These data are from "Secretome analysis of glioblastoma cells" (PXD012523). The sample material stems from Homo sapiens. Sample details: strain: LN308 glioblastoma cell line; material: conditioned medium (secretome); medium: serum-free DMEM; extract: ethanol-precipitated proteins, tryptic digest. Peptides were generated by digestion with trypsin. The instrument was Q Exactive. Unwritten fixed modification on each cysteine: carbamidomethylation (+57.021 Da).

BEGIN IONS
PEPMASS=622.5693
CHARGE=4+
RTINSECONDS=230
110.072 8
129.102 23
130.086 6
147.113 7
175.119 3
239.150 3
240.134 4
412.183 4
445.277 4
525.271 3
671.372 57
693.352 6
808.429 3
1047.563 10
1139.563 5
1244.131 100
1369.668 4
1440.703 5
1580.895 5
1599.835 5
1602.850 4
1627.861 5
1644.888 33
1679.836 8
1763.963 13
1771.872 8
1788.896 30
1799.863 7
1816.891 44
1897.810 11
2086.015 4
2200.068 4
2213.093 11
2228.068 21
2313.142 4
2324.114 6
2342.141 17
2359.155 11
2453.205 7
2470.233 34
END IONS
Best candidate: unassigned